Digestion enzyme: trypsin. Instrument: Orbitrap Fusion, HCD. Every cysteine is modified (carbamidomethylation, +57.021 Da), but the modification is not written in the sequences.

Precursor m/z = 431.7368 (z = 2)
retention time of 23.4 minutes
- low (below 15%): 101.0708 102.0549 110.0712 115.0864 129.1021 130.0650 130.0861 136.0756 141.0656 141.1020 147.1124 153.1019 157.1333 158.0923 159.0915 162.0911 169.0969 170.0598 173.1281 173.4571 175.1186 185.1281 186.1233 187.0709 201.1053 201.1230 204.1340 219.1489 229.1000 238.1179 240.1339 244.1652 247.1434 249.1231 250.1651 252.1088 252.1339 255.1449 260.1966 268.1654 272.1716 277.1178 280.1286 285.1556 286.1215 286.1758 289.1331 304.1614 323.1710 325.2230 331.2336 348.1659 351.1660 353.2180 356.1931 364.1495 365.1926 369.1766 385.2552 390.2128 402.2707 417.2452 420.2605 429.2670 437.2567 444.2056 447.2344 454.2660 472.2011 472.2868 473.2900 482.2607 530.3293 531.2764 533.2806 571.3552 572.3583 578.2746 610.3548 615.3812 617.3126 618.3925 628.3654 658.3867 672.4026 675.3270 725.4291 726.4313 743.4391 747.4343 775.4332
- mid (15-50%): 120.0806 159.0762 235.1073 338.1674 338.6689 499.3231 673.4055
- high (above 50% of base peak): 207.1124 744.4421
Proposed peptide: SFEPAALK
Match confidence: 0.99
Formula: C40H63N9O12; Calculated mass: 861.4596 Da; Share of listed intensity explained: 36%; Residues the ladder does not order: none
Fragment ions:
147.1124 → y1
260.1966 → y2
331.2336 → y3
402.2707 → y4
499.3231 → y5
250.1651 → y5²⁺
628.3654 → y6
775.4332 → y7
235.1073 → b2
364.1495 → b3
129.1021 → y1-H2O
130.0861 → y1-NH3
610.3548 → y6-H2O
207.1124 → a2
240.1339 → PAA internal
353.2180 → PAAL internal
369.1766 → EPAA internal
102.0549 → imm. E
120.0806 → imm. F